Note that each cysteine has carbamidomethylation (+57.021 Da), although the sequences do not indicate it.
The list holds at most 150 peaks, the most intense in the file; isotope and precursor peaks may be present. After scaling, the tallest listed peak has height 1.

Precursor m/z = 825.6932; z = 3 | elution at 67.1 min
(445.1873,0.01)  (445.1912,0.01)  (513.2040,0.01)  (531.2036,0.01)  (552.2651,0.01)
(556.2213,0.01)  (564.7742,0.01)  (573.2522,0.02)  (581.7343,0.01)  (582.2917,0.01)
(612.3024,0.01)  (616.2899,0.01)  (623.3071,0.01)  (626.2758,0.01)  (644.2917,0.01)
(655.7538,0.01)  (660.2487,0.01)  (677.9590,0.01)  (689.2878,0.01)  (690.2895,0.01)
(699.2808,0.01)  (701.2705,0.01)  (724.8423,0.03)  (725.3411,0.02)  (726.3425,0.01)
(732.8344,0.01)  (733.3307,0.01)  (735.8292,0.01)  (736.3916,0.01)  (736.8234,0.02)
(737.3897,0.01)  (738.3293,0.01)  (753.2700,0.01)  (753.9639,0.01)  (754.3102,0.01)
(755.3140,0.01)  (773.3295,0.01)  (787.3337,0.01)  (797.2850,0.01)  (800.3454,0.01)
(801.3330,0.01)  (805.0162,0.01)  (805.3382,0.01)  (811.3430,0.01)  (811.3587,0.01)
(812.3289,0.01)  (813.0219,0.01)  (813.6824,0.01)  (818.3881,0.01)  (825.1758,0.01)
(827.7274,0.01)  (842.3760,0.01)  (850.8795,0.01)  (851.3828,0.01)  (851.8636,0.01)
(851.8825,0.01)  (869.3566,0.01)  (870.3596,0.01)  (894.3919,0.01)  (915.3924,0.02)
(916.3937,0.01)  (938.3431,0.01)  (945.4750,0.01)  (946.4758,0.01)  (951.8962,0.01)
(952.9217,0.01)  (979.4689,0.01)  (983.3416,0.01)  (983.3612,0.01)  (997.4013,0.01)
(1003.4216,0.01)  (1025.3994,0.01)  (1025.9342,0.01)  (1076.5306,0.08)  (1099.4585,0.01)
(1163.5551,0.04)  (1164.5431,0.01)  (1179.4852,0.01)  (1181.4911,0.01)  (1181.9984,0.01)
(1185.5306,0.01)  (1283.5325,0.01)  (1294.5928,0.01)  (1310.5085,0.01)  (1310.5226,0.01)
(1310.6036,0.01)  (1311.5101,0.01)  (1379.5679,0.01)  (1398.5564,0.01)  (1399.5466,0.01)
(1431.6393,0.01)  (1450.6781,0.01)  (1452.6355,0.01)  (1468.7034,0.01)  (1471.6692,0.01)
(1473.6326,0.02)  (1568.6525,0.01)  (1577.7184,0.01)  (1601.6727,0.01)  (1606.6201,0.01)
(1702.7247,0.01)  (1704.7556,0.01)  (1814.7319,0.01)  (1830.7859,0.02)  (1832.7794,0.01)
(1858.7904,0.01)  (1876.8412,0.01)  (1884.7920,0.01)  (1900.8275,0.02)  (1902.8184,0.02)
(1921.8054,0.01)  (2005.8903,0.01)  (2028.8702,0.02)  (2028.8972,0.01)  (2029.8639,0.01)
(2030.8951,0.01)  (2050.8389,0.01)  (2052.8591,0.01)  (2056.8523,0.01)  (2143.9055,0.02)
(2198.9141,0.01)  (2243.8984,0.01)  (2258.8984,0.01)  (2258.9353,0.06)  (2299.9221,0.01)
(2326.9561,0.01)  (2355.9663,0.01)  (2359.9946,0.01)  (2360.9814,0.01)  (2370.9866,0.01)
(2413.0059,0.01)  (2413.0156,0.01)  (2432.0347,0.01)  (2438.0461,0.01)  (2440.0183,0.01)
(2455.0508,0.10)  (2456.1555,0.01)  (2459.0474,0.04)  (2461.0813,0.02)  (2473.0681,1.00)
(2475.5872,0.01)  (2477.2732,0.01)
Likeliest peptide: LTDDQAETEPGMSPENLAEFEK with an aluminium ion in place of three protons (+23.958 Da) (unlocalised)
Confidence: 40%
Observed mass: 2474.058 Da
Annotation:
m/z 445.1912: b4
m/z 552.2651: y4
m/z 556.2213: b5-NH3
m/z 573.2522: b5
m/z 582.2917: y10(2+)
m/z 623.3071: y5
m/z 626.2758: b6-H2O
m/z 644.2917: b6
m/z 724.8423: y13(2+)
m/z 725.3411: y13(2+) isotope
m/z 736.3916: y6
m/z 737.3897: y6 isotope
m/z 754.3102: y20(3+)
m/z 773.3295: b7
m/z 801.3330: y14(2+)
m/z 851.8636: y15(2+)
m/z 951.8962: y17(2+)
m/z 979.4689: y8
m/z 1076.5306: y9
m/z 1163.5551: y10
m/z 1181.4911: y21(2+)
m/z 1181.9984: y21(2+) isotope
m/z 1294.5928: y11
m/z 1431.6393: y13-NH3
m/z 1601.6727: y14
m/z 1702.7247: y15
m/z 1814.7319: y16-NH3
m/z 1884.7920: y17-H2O
m/z 1902.8184: y17
m/z 2052.8591: b19
m/z 2243.8984: y20-NH3

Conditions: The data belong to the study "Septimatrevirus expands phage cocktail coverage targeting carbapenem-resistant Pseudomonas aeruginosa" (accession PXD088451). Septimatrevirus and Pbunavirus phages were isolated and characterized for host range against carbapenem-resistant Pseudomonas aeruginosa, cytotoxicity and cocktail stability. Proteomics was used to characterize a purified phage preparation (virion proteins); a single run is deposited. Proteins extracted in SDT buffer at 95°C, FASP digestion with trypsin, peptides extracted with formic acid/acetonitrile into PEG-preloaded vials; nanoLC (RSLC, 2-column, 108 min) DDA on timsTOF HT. The enzyme used for digestion was trypsin. Data were collected on timsTOF HT.